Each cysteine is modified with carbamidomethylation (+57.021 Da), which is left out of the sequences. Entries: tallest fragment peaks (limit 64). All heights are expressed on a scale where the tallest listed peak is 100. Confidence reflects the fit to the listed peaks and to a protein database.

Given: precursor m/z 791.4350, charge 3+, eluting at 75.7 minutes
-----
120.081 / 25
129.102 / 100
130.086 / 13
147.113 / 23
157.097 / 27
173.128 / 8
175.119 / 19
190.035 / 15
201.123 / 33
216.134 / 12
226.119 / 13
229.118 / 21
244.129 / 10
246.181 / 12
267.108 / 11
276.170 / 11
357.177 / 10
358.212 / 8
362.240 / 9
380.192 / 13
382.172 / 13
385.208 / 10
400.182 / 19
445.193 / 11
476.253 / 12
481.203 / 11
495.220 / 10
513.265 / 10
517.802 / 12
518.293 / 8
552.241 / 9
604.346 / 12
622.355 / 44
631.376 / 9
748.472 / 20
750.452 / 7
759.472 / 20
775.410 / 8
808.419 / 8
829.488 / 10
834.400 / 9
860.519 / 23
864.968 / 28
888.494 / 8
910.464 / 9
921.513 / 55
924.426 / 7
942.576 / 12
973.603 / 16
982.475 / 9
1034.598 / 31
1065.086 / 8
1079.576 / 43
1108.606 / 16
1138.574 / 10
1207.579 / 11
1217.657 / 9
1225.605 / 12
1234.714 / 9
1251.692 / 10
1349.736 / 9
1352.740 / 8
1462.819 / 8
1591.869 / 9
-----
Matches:
1) [Carbamyl]-LSSSIIHEIDSILGNKPYSKK - 99%
Mods: carbamylation on the N-terminus; Molecular formula: C105H174N28O34; Calculated mass: 2371.2747 Da; Precursor mass error: +3.6 ppm; Intensity explained: 62%; Cleavages seen: 14 of 20; Protein: Voltage-gated potassium channel subunit beta-2 (KCNAB2, Q13303); Observed mass: 2371.283 Da
Peaks accounted for:
129.102 a1
130.086 y1-NH3
147.113 y1
157.097 b1
173.128 internal SI-CO
201.123 internal SI
216.134 a2
226.119 b2-H2O
229.118 internal ID
244.129 b2
267.108 internal HE
362.240 y3
380.192 internal IHE
400.182 b4-H2O
445.193 internal EIDS
476.253 internal KPYS
495.220 internal HEID
513.265 b5-H2O
517.802 y9^2
604.346 y5-H2O
622.355 y5
750.452 y6
864.968 y15^2
910.464 b8
921.513 y8
1034.598 y9
1065.086 y19^2
1108.606 y20^2
1138.574 b10
1225.605 b11
1234.714 y11
1349.736 y12
1462.819 y13
1591.869 y14

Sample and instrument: The sample was taken from Homo sapiens. Sample conditions: clinical group: histologically normal; time: adult; material: natural killer cells; extract: basic reversed-phase peptide fractionation; method: basic reversed-phase fractionation, LTQ Orbitrap Elite; fraction: 09. The protease here was trypsin. Fragmentation by HCD.